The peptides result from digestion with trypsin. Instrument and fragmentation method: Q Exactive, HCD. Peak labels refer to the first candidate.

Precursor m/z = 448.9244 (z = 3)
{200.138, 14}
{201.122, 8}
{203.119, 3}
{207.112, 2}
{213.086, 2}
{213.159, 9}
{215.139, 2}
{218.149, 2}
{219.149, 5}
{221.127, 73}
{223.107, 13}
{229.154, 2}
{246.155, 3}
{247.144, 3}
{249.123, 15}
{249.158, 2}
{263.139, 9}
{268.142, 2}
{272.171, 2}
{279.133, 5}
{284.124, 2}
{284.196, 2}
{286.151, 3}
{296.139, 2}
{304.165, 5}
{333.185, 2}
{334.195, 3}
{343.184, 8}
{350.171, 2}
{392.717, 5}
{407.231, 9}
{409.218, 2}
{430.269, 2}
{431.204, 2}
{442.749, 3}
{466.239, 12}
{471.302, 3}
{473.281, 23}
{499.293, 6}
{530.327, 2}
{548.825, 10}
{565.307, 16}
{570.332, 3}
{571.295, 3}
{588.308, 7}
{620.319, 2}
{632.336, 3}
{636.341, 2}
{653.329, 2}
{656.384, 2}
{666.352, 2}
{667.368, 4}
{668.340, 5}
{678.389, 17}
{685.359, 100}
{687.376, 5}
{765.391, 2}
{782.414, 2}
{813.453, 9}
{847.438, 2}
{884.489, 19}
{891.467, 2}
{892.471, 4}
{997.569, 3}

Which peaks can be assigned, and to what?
{"AK internal": 200.138, "PD internal": 213.086, "VL internal": 213.159, "FV-CO internal": 219.149, "a2": 221.127, "FV internal": 247.144, "b2": 249.123, "PDA internal": 284.124, "VLA internal": 284.196, "y2-NH3": 286.151, "y6²⁺": 343.184, "y7²⁺": 407.231, "y8²⁺": 442.749, "y4": 473.281, "y9²⁺": 499.293, "y10²⁺": 548.825, "y5": 588.308, "y6-NH3": 668.340, "y6": 685.359, "y7": 813.453, "y8": 884.489, "y9": 997.569}

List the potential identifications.
TFVLAKPDAVQR 99%

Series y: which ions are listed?
y4, y5, y6, y7, y8, y9 and y10.

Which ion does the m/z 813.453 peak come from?
m/z 813.453 corresponds to y7, i.e. the last 7 residues (KPDAVQR), charge 1+.

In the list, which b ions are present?
b2.

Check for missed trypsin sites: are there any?
Zero.